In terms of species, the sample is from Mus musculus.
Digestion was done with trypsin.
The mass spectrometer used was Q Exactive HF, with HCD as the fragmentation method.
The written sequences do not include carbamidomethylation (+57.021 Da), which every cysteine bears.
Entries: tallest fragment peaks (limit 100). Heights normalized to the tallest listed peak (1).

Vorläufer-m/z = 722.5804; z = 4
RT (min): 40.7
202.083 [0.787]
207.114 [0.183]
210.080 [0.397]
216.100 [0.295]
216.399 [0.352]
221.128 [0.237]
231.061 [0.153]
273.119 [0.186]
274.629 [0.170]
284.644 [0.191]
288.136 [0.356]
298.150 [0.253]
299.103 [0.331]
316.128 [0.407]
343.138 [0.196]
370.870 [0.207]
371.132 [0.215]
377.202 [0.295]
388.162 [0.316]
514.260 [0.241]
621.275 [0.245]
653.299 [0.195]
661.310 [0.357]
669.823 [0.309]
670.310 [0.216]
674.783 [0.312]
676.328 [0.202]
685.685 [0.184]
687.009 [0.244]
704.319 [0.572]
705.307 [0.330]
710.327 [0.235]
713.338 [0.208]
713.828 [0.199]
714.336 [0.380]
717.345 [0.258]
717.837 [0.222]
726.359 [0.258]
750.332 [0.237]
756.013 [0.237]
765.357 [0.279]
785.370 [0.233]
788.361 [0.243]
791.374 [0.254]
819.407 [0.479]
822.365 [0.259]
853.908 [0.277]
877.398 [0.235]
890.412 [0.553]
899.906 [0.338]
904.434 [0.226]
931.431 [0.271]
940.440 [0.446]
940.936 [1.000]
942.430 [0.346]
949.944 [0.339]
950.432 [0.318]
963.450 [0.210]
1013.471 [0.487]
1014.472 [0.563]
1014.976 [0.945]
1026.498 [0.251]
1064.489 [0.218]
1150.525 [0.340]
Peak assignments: nothing assigned
Possible peptides: unknown
Neutral mass: 2886.292 Da